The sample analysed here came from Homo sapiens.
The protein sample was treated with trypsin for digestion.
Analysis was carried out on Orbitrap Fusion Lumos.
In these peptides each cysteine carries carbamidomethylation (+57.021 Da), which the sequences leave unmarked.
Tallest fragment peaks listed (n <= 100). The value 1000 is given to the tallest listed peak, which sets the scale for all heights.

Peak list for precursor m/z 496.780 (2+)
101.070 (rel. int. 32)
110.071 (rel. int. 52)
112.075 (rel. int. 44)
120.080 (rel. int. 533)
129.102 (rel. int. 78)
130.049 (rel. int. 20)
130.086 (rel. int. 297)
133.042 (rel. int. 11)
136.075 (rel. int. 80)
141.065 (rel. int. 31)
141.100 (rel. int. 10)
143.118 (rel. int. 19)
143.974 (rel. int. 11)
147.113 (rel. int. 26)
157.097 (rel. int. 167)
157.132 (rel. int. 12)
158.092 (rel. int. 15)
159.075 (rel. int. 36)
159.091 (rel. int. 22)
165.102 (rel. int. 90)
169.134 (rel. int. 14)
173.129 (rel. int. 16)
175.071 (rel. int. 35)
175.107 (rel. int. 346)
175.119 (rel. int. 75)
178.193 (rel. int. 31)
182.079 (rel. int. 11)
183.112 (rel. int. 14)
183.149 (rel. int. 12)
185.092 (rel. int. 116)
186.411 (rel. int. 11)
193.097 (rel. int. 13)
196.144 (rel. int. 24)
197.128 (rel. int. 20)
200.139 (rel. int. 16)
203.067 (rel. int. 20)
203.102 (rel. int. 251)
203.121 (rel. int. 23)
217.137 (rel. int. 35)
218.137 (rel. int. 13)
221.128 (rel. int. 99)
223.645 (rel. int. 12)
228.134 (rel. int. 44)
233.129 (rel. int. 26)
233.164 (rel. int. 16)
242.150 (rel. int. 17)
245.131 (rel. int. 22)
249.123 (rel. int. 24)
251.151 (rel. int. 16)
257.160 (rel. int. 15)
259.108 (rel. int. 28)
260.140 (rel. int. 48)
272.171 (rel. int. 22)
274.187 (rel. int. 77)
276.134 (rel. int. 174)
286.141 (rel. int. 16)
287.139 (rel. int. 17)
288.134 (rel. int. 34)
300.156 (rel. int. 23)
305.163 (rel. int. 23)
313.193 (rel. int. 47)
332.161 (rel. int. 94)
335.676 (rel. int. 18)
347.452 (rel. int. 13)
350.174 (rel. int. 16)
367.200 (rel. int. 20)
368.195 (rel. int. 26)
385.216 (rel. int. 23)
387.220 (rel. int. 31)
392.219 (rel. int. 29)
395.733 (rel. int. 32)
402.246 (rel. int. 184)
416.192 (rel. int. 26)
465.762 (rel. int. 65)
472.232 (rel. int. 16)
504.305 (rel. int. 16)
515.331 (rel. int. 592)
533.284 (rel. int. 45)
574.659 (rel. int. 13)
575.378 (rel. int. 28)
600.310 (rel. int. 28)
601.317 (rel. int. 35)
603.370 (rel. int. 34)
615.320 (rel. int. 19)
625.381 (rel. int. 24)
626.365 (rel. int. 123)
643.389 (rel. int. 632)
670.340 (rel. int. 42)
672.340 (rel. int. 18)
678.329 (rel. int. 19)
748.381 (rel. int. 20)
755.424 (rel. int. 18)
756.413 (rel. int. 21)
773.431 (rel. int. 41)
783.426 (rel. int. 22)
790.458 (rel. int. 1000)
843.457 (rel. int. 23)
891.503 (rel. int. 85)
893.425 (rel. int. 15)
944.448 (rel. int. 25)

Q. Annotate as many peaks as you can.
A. 101.070 imm(Q); 120.080 imm(F); 158.092 y1-17; 175.107 a2; 175.119 y1; 185.092 b2-18; 200.139 internal-QV-28; 203.102 b2; 221.128 internal-TF-28; 228.134 internal-QV; 242.150 internal-QL; 249.123 internal-TF; 257.160 y2-17; 274.187 y2; 276.134 internal-FQ; 332.161 b3-18; 350.174 b3; 385.216 y3-17; 387.220 y6-17^2; 395.733 y6^2; 402.246 y3; 515.331 y4; 626.365 y5-17; 643.389 y5; 773.431 y6-17; 790.458 y6; 891.503 y7

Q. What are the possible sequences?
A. TTFQLQVR - 99%

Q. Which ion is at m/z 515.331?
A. m/z 515.331 is identified as y4, representing the last 4 residues (LQVR), charge 1+.

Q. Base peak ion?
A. Assignment for m/z 790.458: y6, i.e. the last 6 residues (FQLQVR), charge 1+.